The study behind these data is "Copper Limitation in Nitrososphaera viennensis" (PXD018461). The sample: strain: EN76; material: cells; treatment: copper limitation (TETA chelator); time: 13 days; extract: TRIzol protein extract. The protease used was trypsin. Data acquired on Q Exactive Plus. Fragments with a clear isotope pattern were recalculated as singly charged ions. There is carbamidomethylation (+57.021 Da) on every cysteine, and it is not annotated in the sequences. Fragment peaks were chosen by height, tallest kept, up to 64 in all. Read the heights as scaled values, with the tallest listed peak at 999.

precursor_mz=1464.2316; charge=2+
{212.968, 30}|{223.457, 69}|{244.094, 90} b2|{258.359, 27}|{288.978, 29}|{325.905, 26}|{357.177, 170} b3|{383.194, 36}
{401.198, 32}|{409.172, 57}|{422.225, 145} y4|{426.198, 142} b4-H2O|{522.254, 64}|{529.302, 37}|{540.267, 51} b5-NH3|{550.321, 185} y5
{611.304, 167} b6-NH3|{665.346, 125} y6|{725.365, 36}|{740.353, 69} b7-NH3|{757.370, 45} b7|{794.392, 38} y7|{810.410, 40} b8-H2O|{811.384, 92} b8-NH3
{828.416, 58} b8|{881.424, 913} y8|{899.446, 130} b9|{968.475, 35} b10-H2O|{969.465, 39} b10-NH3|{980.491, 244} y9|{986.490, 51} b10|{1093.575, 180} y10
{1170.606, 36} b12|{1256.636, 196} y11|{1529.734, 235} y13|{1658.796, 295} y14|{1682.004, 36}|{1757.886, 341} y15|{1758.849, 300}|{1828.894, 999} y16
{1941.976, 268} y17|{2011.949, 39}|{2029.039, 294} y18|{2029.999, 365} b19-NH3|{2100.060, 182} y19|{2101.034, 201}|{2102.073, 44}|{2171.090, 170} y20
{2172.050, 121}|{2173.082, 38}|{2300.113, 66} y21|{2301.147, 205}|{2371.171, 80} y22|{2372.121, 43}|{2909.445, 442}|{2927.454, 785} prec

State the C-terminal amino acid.
Residue: lysine (K).

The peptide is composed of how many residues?
27 residues long.

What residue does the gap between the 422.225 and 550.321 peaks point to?
Here the gap is 128.096, a match for lysine (K) with its residue mass of 128.095.

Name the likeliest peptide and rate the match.
QDISLAEAASLAVECIYLVSEDKSSTK (near certain, 99%)

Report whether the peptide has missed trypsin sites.
1 left uncut: after K23.

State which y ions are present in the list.
y4, y5, y6, y7, y8, y9, y10, y11, y13, y14, y15, y16, y17, y18, y19, y20, y21 and y22.

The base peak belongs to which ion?
The identity of the m/z 1828.894 peak is y16: the last 16 residues (AVECIYLVSEDKSSTK), charge 1+.

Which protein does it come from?
Proteasome subunit alpha (psmA1, A0A060HMB0), residues 181 to 207.